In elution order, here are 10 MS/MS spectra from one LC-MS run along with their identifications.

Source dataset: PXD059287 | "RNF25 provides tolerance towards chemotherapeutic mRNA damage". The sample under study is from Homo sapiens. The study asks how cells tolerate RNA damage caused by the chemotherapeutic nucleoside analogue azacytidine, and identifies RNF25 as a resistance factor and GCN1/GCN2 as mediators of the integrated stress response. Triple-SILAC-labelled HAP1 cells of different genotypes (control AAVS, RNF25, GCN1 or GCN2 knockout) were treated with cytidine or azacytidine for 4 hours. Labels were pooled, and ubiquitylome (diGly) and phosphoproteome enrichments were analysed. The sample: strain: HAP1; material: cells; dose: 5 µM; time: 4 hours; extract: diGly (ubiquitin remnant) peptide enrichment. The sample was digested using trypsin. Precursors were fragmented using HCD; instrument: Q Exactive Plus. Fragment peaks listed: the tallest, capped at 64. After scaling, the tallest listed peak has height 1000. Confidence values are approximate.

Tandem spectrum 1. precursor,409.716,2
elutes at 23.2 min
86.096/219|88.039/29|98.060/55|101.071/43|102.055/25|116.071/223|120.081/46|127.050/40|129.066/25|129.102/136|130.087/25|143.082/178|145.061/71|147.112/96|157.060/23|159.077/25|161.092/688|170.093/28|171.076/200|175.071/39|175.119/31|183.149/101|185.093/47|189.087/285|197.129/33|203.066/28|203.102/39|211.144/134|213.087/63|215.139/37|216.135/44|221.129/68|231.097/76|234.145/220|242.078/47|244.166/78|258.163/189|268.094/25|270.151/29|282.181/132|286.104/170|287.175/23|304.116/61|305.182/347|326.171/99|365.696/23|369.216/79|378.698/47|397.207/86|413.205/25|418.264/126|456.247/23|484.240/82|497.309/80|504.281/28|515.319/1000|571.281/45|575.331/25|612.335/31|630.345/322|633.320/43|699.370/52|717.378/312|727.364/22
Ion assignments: y1 (147.112), y2 (234.145), y3 (305.182), y4 (418.264), y5 (515.319), y5 2+ (258.163), y6 (630.345), y7 (717.378), b2 (189.087), b3 (304.116), y1-H2O (129.102), y1-NH3 (130.087), y2-H2O (216.135), y3-H2O (287.175), y5-H2O (497.309), y6-H2O (612.335), y7-H2O (699.370), b2-H2O (171.076), b3-H2O (286.104), a2 (161.092), internal AS (159.077), internal SD-CO (175.071), internal PL-CO (183.149), internal DP-CO (185.093), internal SD (203.066), internal PL (211.144), internal DP (213.087), internal PLA (282.181), internal DPL (326.171), internal PLAS (369.216), internal DPLA (397.207), internal SDPL (413.205), imm. L/I (86.096), imm. D (88.039)
First choice: TSDPLASK
Conf.: very high, 99%
Competing matches: -

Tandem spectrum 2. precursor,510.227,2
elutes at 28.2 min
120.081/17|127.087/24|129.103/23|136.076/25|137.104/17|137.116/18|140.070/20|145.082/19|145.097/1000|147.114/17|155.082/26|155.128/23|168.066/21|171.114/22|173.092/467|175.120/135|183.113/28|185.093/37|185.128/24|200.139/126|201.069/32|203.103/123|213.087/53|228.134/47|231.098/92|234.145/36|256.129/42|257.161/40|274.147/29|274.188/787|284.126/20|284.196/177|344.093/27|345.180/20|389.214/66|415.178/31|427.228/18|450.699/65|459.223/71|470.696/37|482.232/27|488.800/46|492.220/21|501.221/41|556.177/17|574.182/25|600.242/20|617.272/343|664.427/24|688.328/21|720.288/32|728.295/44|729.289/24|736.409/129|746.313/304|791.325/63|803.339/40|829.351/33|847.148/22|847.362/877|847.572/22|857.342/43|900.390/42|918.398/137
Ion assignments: y1 (175.120), y2 (274.188), y3 (389.214), y4 (617.272), y5 (746.313), y6 (847.362), y7 (918.398), b2 (173.092), y2-NH3 (257.161), y4-NH3 (600.242), y5-NH3 (729.289), y6-H2O (829.351), y6-H2O 2+ (415.178), y7-H2O (900.390), y7-H2O 2+ (450.699), b2-H2O (155.082), b3-H2O (256.129), a2 (145.097), parent-H2O 2+ (501.221), internal TE-CO (203.103), internal TE-H2O (213.087), internal TE (231.098), internal C[+125.0477]D (344.093), internal TEC[+125.0477]D (574.182)
First choice: TATEC[+125.0477]DVR
Conf.: high, 90%
Competing matches: -

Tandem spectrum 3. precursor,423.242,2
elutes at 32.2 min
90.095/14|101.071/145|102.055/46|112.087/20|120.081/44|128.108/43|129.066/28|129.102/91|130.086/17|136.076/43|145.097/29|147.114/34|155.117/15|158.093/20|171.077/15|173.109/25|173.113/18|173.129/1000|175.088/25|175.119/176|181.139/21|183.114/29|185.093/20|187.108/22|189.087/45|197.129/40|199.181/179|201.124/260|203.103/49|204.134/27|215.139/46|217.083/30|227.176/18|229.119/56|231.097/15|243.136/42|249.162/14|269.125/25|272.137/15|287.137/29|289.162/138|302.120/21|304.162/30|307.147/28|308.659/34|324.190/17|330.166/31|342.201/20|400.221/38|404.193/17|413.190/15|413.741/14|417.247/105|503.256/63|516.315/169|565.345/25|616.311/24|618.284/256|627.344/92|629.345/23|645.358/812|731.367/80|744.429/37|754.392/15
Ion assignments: y1 (175.119), y2 (304.162), y3 (417.247), y4 (516.315), y5 (645.358), y6 (744.429), b2 (201.124), b3 (330.166), y1-NH3 (158.093), y2-NH3 (287.137), y3-NH3 (400.221), y5-H2O (627.344), b2-H2O (183.114), a2 (173.129), internal LE-CO (215.139), internal VE (229.119), internal LE (243.136), internal EVL-H2O (324.190), internal EVL (342.201), imm. E (102.055), imm. R-NH3 (112.087)
First choice: TVEVLER
Conf.: very high, 99%
Competing matches: -

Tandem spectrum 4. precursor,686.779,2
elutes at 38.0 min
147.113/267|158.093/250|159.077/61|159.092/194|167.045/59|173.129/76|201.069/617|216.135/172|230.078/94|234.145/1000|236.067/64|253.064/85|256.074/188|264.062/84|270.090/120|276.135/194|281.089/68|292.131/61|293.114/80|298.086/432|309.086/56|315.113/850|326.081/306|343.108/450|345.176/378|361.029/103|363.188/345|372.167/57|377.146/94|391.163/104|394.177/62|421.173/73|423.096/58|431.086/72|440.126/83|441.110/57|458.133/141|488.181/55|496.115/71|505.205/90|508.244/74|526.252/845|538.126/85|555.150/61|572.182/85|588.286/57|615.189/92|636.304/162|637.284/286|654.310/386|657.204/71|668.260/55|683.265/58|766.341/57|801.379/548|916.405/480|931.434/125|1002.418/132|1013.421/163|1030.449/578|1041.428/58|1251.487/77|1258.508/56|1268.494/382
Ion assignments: y1 (147.113), y2 (234.145), y3 (363.188), y4 (526.252), y5 (654.310), y6 (801.379), y7 (916.405), y8 (1030.449), y9 (1258.508), b2 (343.108), b4 (572.182), y2-H2O (216.135), y3-H2O (345.176), y4-H2O (508.244), y5-H2O (636.304), y5-NH3 (637.284), y8-NH3 (1013.421), b2-NH3 (326.081), b3-NH3 (440.126), b4-NH3 (555.150), a2 (315.113), internal ND (230.078), internal FQ (276.135), internal QY (292.131), internal YE (293.114), internal NDF (377.146), internal DFQ (391.163), internal QYE (421.173), internal C[+125.0477]ND (458.133), internal NDFQ (505.205)
First choice: NC[+125.0477]NDFQYESK
Conf.: high, 90%
Competing matches: -

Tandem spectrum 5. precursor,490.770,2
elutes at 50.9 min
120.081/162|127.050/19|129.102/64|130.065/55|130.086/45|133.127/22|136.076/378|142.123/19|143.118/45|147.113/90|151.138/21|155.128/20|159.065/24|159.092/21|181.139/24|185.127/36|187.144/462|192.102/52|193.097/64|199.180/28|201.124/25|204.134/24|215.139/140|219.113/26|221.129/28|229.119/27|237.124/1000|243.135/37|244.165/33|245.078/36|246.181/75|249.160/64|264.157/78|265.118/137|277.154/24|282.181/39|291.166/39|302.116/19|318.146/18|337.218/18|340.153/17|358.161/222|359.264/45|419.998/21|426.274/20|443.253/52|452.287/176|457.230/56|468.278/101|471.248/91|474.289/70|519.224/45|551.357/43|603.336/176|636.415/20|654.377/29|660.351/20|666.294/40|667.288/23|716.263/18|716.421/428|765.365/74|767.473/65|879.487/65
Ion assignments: y1 (147.113), y2 (246.181), y3 (359.264), y4 (474.289), y5 (603.336), y6 (716.421), y7 (879.487), b2 (265.118), y1-H2O (129.102), y1-NH3 (130.086), a2 (237.124), internal DL-CO (201.124), internal IE-CO (215.139), internal DL (229.119), internal IE (243.135), internal ED (245.078), internal YI-CO (249.160), internal YI (277.154), internal IED-H2O (340.153), internal IED (358.161), internal EDLV (457.230), internal IEDL (471.248), imm. Y (136.076)
First choice: TYIEDLVK
Conf.: very high, 99%
Competing matches: -

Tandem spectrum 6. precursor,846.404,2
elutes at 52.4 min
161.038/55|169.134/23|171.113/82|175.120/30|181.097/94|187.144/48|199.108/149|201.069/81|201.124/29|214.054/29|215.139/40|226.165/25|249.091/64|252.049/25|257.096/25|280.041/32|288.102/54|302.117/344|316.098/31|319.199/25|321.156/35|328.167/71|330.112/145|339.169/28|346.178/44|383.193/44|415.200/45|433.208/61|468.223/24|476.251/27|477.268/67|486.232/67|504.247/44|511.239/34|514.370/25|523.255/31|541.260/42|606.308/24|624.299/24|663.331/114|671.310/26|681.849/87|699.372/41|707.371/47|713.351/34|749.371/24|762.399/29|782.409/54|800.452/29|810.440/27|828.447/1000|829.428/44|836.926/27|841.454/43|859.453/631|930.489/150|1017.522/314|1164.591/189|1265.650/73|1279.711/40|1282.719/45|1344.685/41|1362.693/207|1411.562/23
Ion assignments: y3 (319.199), y5 (477.268), y6 (606.308), y7 (663.331), y8 (762.399), y9 (859.453), y10 (930.489), y11 (1017.522), y12 (1164.591), y13 (1265.650), y14 (1362.693), y14 2+ (681.849), b2 (330.112), y2-NH3 (201.124), y14-H2O (1344.685), a2 (302.117), internal PT-CO (171.113), internal PT-H2O (181.097), internal PT (199.108), internal PTF-H2O (328.167), internal PTF (346.178), internal PVGE (383.193), internal PTFS (433.208), internal PTFSA (504.247), internal PVGESA (541.260)
First choice: TC[+125.0477]PTFSAPVGESATAK
Conf.: high, 90%
Competing matches: -

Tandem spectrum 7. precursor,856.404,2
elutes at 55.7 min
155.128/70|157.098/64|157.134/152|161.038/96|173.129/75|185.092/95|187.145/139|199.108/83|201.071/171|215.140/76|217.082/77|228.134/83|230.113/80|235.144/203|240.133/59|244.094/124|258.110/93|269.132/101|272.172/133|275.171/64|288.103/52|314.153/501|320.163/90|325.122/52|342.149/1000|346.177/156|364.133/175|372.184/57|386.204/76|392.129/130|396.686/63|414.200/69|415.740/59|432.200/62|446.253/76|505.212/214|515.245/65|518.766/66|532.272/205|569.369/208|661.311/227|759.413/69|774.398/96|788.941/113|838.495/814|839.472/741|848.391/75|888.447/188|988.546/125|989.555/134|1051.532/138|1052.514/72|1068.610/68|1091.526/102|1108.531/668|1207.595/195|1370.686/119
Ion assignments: y2 (275.171), y4 (532.272), y6 (774.398), y7 (888.447), y9 (1108.531), y10 (1207.595), b2 (342.149), b3 (505.212), b5 (661.311), y3-H2O (386.204), y4-NH3 (515.245), a2 (314.153), internal YVG (320.163)
First choice: LC[+125.0477]YVGYNIEQEQK
Conf.: high, 90%
Competing matches: -

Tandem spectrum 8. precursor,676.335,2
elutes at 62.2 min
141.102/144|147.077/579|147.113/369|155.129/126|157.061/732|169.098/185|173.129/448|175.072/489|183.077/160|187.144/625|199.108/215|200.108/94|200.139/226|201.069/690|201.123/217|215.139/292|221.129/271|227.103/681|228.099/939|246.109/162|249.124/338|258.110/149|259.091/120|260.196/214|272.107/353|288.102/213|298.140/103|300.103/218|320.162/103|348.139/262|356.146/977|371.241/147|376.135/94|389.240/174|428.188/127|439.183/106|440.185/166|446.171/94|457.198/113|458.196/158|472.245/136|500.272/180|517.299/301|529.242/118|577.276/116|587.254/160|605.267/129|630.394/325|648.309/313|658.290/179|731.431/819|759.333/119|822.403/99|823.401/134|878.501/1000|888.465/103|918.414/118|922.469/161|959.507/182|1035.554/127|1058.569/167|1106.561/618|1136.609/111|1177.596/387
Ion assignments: y1 (147.113), y2 (260.196), y3 (389.240), y4 (517.299), y6 (731.431), y7 (878.501), y8 (1106.561), y9 (1177.596), b2 (175.072), b3 (246.109), y4-NH3 (500.272), b2-H2O (157.061), b3-H2O (228.099), a2 (147.077), internal TL-CO (187.144), internal TL (215.139), internal FT-CO (221.129), internal FT (249.124), internal QE (258.110), internal AC[+125.0477]-CO (272.107), internal AC[+125.0477] (300.103), internal C[+125.0477]F-CO (348.139), internal C[+125.0477]F (376.135), internal TLQE (472.245)
First choice: SSAC[+125.0477]FTLQELK
Conf.: high, 90%
Competing matches: -

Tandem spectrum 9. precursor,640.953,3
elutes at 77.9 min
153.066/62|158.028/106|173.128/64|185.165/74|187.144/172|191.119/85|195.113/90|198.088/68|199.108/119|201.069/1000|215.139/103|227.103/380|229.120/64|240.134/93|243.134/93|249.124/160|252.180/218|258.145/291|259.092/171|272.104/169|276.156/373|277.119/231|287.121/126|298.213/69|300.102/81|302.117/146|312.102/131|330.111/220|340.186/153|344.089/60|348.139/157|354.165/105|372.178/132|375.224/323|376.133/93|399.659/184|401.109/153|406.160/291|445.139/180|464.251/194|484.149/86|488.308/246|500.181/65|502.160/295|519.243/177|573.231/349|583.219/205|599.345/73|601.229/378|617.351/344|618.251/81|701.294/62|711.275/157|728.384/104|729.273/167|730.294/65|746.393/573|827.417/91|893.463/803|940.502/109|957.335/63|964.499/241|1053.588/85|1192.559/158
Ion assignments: y2 (276.156), y3 (375.224), y4 (488.308), y5 (617.351), y6 (746.393), y7 (893.463), y8 (964.499), y9 (1192.559), b2 (330.111), b3 (445.139), b4 (502.160), b5 (601.229), b7 (957.335), y2-H2O (258.145), y5-H2O (599.345), y6-H2O (728.384), b2-H2O (312.102), b4-H2O (484.149), b5-H2O (583.219), b6-H2O (711.275), a2 (302.117), a5 (573.231), internal EL-CO (215.139), internal VE (229.120), internal EL (243.134), internal FE-CO (249.124), internal EE (259.092), internal FE (277.119), internal C[+125.0477]A (300.102), internal C[+125.0477]D (344.089), internal EEL-H2O (354.165), internal EEL (372.178), internal FEE (406.160), internal C[+125.0477]DGV (500.181), internal FEEL (519.243)
First choice: TC[+125.0477]DGVQC[+125.0477]AFEELVEK
Conf.: high, 90%
Competing matches: -

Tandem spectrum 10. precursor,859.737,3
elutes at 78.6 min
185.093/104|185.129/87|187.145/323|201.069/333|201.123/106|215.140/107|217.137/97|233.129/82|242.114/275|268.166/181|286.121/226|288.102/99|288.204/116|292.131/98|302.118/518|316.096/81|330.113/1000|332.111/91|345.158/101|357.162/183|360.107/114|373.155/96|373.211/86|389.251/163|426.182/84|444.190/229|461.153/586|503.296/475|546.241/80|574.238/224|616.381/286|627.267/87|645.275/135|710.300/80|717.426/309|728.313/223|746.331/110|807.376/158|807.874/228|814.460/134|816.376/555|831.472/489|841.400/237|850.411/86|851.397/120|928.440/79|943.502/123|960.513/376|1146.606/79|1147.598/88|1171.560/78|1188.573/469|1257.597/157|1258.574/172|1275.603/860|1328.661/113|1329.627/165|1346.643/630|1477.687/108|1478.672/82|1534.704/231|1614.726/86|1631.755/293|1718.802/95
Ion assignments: y2 (288.204), y3 (389.251), y4 (503.296), y5 (616.381), y6 (717.426), y7 (831.472), y8 (960.513), y9 (1188.573), y10 (1275.603), y11 (1346.643), y12 (1477.687), y13 (1534.704), y14 (1631.755), y14 2+ (816.376), y15 (1718.802), b2 (330.113), b3 (461.153), b4 (574.238), b5 (645.275), b6 (746.331), y10-H2O (1257.597), y10-NH3 (1258.574), y11-NH3 (1329.627), y14-NH3 (1614.726), y14-H2O 2+ (807.376), y14-NH3 2+ (807.874), b5-H2O (627.267), b6-H2O (728.313), b7-H2O (841.400), a2 (302.118), a4 (546.241), internal SP (185.093), internal IA (185.129), internal TI-CO (187.145), internal IS (201.123), internal TI (215.140), internal SPG (242.114), internal PGM (286.121), internal SC[+125.0477]-CO (288.102), internal SC[+125.0477] (316.096), internal C[+125.0477]M-CO (332.111), internal PGMA (357.162), internal C[+125.0477]M (360.107), internal SPGM (373.155), internal ATIS (373.211), internal PGMAS (444.190)
First choice: TC[+125.0477]MIATISPGMASC[+125.0477]ENTLNTLR
Conf.: high, 90%
Competing matches: -